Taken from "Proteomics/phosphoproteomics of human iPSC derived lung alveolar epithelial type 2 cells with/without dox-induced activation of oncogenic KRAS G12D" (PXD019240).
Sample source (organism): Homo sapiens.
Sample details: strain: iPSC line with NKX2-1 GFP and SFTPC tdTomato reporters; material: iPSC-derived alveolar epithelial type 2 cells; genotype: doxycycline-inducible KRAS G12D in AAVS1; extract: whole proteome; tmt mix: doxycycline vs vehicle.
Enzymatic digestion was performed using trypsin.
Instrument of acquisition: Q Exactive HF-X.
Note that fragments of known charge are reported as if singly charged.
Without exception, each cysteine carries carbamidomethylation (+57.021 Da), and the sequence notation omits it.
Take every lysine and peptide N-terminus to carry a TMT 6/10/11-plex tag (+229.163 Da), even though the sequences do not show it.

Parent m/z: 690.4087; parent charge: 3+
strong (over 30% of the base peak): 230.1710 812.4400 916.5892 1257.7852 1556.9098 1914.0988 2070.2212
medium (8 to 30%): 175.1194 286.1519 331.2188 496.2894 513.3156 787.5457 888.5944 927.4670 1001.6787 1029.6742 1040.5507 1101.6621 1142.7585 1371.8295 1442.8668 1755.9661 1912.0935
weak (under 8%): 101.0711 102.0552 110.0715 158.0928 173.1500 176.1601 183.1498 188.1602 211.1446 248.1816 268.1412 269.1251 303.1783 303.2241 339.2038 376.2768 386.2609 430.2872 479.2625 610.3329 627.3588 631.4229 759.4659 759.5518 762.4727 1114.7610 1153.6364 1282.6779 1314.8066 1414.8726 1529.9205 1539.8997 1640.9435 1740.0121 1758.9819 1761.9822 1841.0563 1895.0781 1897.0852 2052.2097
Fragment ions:
175.1194 → y1 +R
303.1783 → y2 +Q
513.3156 → y4 +PL
627.3588 → y5 +N
812.4400 → y8 +GGA
927.4670 → y9 +D
1040.5507 → y10 +L
1153.6364 → y11 +L
1282.6779 → y12 +E
331.2188 → b1 +T
430.2872 → b2 +V
787.5457 → b3 +K
916.5892 → b4 +E
1029.6742 → b5 +L
1142.7585 → b6 +L
1257.7852 → b7 +D
1314.8066 → b8 +G
1371.8295 → b9 +G
1442.8668 → b10 +A
1556.9098 → b11 +N
158.0928 → y1-NH3
286.1519 → y2-NH3
496.2894 → y4-NH3
610.3329 → y5-NH3
303.2241 → a1
759.5518 → a3
888.5944 → a4
1001.6787 → a5
1114.7610 → a6
1414.8726 → a10
183.1498 → PL-CO internal
211.1446 → PL internal
339.2038 → PLQ internal
101.0711 → Q immonium
102.0552 → E immonium
230.1710 → tag ion
Top candidate: TVKELLDGGANPLQR
P(correct): 0.99
Formula: C85[13C]8H159N23[15N]2O27 | Monoisotopic mass: 2068.2046 Da | Mass error: -0.2 ppm | Bonds covered: 13 of 14 | Precursor neutral mass: 2068.204 Da